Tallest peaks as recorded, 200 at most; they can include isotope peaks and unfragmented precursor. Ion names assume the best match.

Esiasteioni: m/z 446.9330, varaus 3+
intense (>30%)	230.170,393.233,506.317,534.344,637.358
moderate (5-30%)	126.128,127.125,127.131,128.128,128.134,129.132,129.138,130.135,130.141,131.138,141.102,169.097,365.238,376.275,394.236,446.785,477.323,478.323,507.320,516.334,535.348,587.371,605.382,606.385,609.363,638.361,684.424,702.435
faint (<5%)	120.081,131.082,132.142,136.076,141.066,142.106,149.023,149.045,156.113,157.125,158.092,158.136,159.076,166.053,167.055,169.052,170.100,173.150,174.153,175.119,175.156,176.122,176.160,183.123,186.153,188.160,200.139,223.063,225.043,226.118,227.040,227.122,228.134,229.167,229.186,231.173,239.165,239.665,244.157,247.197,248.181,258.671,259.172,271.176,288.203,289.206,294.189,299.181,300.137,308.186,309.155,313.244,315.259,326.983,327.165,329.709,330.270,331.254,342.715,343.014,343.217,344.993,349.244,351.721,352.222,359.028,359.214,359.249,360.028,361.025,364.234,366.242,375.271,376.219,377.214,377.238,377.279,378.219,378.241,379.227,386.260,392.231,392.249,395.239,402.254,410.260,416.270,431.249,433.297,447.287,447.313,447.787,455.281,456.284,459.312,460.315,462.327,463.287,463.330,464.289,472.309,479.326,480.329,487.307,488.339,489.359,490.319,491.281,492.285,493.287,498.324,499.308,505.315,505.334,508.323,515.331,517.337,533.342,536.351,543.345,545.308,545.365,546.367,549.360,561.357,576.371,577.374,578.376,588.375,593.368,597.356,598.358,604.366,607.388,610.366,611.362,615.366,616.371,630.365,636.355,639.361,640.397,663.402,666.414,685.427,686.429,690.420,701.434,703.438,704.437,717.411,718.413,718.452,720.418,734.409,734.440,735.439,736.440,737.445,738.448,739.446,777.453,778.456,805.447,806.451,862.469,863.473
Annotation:
- 126.13: tag reporter
- 127.13: tag reporter
- 127.13: tag reporter
- 128.13: tag reporter
- 128.13: tag reporter
- 129.13: tag reporter
- 129.14: tag reporter
- 130.14: tag reporter
- 130.14: tag reporter
- 131.08: int. GT-CO
- 131.14: tag reporter
- 132.14: tag reporter M+1
- 136.08: Imm-Y
- 141.07: int. GT-H2O
- 141.10: int. PA-CO
- 142.11: int. PA-CO M+1
- 159.08: int. GT
- 169.10: int. PA
- 170.10: int. PA M+1
- 226.12: int. PAG
- 227.12: int. PAG M+1
- 230.17: whole tag
- 231.17: whole tag M+1
- 239.17: y2^2
- 239.67: y2^2 M+1
- 258.67: y3-H2O^2
- 259.17: y3-H2O^2 M+1
- 294.19: y4-H2O^2
- 300.14: int. MPA
- 327.17: int. PAGT
- 342.72: y5-H2O^2
- 343.22: y5-H2O^2 M+1
- 351.72: y5^2
- 352.22: y5^2 M+1
- 359.25: y1-NH3
- 365.24: a1
- 366.24: a1 M+1
- 376.28: y1
- 377.28: y1 M+1
- 393.23: b1
- 394.24: b1 M+1
- 395.24: b1 M+2
- 459.31: y2-H2O
- 460.32: y2-H2O M+1
- 477.32: y2
- 478.32: a2
- 479.33: a2 M+1
- 480.33: a2 M+2
- 506.32: b2
- 507.32: b2 M+1
- 508.32: b2 M+2
- 516.33: y3-H2O
- 517.34: y3-H2O M+1
- 534.34: y3
- 535.35: y3 M+1
- 536.35: y3 M+2
- 587.37: y4-H2O
- 588.38: y4-H2O M+1
- 605.38: y4
- 606.39: y4 M+1
- 607.39: y4 M+2
- 609.36: a3
- 610.37: a3 M+1
- 637.36: b3
- 638.36: b3 M+1
- 639.36: b3 M+2
- 684.42: y5-H2O
- 685.43: y5-H2O M+1
- 686.43: y5-H2O M+2
- 702.44: y5
- 703.44: y5 M+1
- 704.44: y5 M+2
- 734.41: b4
- 777.45: a5
- 778.46: a5 M+1
- 805.45: b5
- 806.45: b5 M+1
- 862.47: b6
- 863.47: b6 M+1
Assignment: (tmt)-YLMPAGTK(tmt) 99%
Mods: a TMT 6/10/11-plex tag on the N-terminus and a TMT 6/10/11-plex tag on K8 | Elemental formula: C56[13C]8H105N11[15N]2O15S | Error: -0.8 ppm | Intensity explained: 88% | Order taken from the database: none

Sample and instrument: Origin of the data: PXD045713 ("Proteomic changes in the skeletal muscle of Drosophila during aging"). Sample source (organism): Drosophila melanogaster. Recorded for this sample: run type: fraction series; strain: w1118; material: thorax (skeletal muscle), male; mixed conditions: age 1 week and 8 weeks; fraction: 10. Digest: trypsin. Instrument: Orbitrap Fusion; fragmentation: HCD.